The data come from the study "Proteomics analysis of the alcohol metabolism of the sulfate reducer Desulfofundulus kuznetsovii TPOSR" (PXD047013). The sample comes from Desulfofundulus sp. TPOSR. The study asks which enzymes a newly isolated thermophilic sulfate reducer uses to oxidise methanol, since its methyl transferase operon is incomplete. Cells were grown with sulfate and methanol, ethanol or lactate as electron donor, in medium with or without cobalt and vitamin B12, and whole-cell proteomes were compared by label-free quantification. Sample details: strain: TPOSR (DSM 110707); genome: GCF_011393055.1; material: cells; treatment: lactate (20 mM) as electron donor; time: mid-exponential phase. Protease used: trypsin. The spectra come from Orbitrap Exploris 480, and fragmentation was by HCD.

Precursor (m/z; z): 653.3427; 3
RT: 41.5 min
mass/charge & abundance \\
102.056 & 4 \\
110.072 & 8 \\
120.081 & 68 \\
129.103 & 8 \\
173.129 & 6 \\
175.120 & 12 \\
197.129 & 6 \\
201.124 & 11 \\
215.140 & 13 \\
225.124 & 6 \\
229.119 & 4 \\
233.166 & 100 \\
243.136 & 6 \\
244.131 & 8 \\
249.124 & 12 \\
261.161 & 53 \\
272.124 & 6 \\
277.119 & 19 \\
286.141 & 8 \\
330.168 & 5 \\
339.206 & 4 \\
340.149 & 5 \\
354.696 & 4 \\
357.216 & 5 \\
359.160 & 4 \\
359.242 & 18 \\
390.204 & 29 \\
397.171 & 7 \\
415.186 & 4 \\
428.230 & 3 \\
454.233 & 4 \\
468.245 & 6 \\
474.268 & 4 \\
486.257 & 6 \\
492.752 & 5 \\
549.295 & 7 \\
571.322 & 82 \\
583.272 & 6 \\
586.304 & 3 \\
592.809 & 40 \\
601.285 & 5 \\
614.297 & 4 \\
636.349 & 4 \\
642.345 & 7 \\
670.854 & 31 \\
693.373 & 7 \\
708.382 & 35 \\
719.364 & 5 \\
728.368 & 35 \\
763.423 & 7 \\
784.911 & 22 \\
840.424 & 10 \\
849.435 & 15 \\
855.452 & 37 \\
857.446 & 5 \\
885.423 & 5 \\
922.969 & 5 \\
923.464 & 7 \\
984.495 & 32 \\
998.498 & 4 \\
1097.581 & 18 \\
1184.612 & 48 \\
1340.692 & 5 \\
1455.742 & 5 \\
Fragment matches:
- 233.166: a2+
- 571.322: y5+
- 120.081: Imm-F
- 261.161: b2+
- 1184.612: y10+
- 592.809: y10++
- 855.452: y7+
- 708.382: y6+
- 728.368: y13++
- 984.495: y8+
- 670.854: y12++
- 390.204: b3+
- 784.911: y14++
- 277.119: internal FE
- 1097.581: y9+
- 359.242: y3+
- 849.435: y15++
- 215.140: internal EL-CO
- 175.120: y1+
- 249.124: internal FE-CO
- 201.124: internal SL
- 840.424: y15-H2O++
- 286.141: internal LDG
- 244.131: internal GVS
- 110.072: Imm-H
- 642.345: y11++
- 923.464: y16++ M+1
- 549.295: y9++
- 225.124: internal EL-H2O
- 243.136: internal EL
- 272.124: internal DGV
- 173.129: internal SL-CO
- 1340.692: y12+
- 922.969: y16++
- 1455.742: y13+
- 492.752: y8++
- 357.216: internal GVSL
- 330.168: internal SLE
- 719.364: y13-H2O++
- 354.696: y6++
- 415.186: internal ELDG
- 474.268: y4+
- 102.056: Imm-E
- 229.119: internal LD
- 359.160: internal DGVS
- 428.230: y7++
Candidates:
- LFELDGVSLEFHPDALR - secure, 99%
Modifications: none; Chemical formula: C90H136N22O27; Calculated mass: 1956.9945 Da; Mass error: +6.0 ppm; Backbone bonds with an ion: 15 of 16; Source protein: ATP-dependent Clp protease ATP-binding subunit ClpX (clpX, A0A1M6IYF7); Order taken from the database: A15-L16